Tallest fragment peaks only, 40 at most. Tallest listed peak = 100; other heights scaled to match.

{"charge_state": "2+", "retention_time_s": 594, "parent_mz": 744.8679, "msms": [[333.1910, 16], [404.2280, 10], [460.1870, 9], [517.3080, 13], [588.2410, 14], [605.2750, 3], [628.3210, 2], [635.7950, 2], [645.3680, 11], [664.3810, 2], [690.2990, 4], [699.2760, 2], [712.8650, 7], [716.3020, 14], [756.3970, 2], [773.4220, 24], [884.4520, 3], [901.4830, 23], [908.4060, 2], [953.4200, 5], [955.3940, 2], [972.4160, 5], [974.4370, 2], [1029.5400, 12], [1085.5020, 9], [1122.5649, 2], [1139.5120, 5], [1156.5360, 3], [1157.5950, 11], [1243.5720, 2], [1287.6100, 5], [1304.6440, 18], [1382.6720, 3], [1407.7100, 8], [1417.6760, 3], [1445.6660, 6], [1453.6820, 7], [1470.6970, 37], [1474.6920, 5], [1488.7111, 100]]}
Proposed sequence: [+26.0157]-ASM[+15.9949]QQQQQLASAR (confidence 75%)
Fragment ions:
  333.1910 y3 +SAR
  404.2280 y4 +A
  517.3080 y5 +L
  645.3680 y6 +Q
  773.4220 y7 +Q
  901.4830 y8 +Q
  1029.5400 y9 +Q
  1157.5950 y10 +Q
  1304.6440 y11 +M[+15.9949]
  460.1870 b4
  588.2410 b5 +Q
  716.3020 b6 +Q
  972.4160 b8 +QQ
  1085.5020 b9 +L
  1156.5360 b10 +A
  1243.5720 b11 +S
  756.3970 y7-17
  884.4520 y8-17
  1287.6100 y11-17
  699.2760 b6-17
  955.3940 b8-17
  1139.5120 b10-17
  712.8650 precursor-64^2
  1488.7111 precursor

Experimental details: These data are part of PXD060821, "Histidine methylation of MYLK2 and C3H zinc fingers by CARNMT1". Species listed for the study: Caenorhabditis elegans and Homo sapiens. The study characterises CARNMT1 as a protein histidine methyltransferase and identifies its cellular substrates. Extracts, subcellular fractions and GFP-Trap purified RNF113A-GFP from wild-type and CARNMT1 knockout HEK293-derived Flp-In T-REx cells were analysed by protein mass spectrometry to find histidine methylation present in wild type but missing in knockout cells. Enzymatic digestion was performed using trypsin. Data acquired on timsTOF Pro.